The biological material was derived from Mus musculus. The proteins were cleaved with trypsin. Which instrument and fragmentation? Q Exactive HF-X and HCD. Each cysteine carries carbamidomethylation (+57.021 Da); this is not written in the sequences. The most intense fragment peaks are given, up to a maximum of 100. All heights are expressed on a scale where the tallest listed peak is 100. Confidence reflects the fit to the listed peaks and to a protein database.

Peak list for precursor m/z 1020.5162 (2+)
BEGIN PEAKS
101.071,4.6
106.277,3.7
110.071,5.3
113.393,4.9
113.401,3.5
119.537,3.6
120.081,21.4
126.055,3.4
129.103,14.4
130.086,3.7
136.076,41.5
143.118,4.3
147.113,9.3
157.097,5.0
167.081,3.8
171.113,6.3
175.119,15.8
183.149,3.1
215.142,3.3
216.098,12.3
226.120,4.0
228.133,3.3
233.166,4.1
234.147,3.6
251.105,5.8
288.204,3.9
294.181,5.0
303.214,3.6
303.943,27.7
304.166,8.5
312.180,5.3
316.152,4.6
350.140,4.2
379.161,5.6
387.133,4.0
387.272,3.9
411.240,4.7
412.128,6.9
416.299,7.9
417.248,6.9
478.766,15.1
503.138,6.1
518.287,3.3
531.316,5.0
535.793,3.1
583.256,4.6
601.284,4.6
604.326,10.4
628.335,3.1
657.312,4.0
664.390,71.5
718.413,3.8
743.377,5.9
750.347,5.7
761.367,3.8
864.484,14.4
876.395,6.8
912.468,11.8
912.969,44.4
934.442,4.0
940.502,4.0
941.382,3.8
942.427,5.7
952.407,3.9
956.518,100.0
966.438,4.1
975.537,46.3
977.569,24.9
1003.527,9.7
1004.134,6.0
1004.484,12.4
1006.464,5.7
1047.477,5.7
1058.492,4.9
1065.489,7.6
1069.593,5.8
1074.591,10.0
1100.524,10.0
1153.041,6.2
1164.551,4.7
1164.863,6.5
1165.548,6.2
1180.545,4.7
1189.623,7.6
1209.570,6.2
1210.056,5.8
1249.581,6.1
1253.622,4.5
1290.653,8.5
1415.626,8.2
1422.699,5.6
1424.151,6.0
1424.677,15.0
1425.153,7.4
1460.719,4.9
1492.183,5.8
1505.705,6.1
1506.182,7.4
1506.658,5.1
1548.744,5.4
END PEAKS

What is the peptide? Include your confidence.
{"GVLSDFMTDVPVDPGVVHR": 0.99}

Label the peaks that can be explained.
- H immonium, 110.071
- F immonium, 120.081
- a2, 129.103
- b2, 157.097
- y1, 175.119
- y2, 312.180
- int LSD, 316.152
- y3, 411.240
- y6, 664.390
- b7, 750.347
- b9, 966.438
- y9, 975.537
- b10-H2O, 1047.477
- b10, 1065.489
- y10, 1074.591
- y11, 1189.623

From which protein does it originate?
Tumor protein D54 (Tpd52l2, Q9CYZ2), residues 16 to 34.

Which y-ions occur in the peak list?
y1, y2, y3, y6, y9, y10 and y11.

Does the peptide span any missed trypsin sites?
The peptide contains none.